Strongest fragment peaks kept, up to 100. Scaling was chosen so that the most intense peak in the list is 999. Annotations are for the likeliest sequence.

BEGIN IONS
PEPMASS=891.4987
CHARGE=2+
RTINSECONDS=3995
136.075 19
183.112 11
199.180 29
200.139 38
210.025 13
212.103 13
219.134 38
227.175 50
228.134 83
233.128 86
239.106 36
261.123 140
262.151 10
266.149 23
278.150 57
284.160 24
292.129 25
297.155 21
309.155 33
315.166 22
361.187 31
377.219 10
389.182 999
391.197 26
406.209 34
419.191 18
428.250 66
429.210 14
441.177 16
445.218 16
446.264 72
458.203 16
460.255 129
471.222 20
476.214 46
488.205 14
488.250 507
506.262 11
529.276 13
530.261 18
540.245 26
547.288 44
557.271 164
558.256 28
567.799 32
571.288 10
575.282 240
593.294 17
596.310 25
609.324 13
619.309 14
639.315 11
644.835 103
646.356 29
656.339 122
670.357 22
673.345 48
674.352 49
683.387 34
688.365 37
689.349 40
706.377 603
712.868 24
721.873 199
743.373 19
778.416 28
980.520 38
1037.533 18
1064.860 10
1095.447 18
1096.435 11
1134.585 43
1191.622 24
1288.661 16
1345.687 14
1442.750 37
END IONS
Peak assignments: 683.387 -> y7+, 980.520 -> y10+ +PAE, 1037.533 -> y11+ +G, 1134.585 -> y12+ +P, 567.799 -> y12++, 1191.622 -> y13+ +G, 596.310 -> y13++, 1288.661 -> y14+ +P, 644.835 -> y14++, 1345.687 -> y15+ +G, 673.345 -> y15++, 1442.750 -> y16+ +P, 721.873 -> y16++, 778.416 -> y17++ +L, 227.175 -> b2+ +IL, 712.868 -> y16-H2O++, 199.180 -> a2+
Peptide call: ILLPGPGPGPAEPVASGPR - almost certain
Chemical formula: C81H132N22O23; Monoisotopic mass: 1780.9836 Da; Error: -0.4 ppm; Cleavages seen: 9 of 18; Organism: Homo sapiens; Observed mass: 1780.983 Da

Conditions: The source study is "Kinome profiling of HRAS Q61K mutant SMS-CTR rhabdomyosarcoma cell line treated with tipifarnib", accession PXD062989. The sample was sourced from Homo sapiens. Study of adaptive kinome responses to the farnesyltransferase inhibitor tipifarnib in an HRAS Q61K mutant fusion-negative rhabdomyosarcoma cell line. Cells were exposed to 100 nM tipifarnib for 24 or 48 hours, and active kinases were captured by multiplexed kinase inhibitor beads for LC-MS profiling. Sample details: strain: SMS-CTR; material: rhabdomyosarcoma cell line; genotype: HRAS Q61K mutant; extract: multiplexed kinase inhibitor bead enrichment. Digestion of the proteins employed trypsin. Mass spectrometer: Q Exactive HF. Fragmentation method: HCD.